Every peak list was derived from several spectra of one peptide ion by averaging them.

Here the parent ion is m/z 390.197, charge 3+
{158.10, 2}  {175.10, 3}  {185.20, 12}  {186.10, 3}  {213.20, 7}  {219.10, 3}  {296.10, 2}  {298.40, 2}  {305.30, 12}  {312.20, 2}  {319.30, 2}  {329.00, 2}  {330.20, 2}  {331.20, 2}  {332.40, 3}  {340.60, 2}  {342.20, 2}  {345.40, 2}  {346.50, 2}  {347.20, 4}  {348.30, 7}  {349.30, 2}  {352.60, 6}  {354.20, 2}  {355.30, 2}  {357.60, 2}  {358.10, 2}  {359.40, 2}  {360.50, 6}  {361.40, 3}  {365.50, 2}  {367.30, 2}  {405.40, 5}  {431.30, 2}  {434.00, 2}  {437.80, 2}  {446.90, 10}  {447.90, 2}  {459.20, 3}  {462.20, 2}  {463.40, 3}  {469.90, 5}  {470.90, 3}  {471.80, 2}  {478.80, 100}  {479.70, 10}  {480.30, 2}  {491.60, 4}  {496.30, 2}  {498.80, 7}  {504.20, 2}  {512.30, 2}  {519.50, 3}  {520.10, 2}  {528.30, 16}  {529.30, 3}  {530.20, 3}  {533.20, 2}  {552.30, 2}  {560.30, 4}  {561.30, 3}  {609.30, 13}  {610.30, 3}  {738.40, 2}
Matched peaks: 175.10: y1, 312.20: y2, 609.30: y5, 305.30: y5²⁺, 738.40: y6, 405.40: y7²⁺, 478.80: y8²⁺, 528.30: y9²⁺, 213.20: b2, 560.30: b5, 342.20: b3-H2O, 185.20: a2, 610.30: y5+i
Ranked matches:
  LVM(+15.99)AEPEAHR (99%)
Monoisotopic mass: 1167.5706 Da
Matched intensity: 54%
Bonds covered: 7 of 9
Protein: Enterobactin synthase component F (entF, P11454)
Location: 664-673
Organism: Escherichia coli
Order not fixed by the main ion series: P6-A8

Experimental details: Organism of origin: Escherichia coli. MS2 fragmentation method: CID. MS2 resolution: low (0.5 m/z tolerance).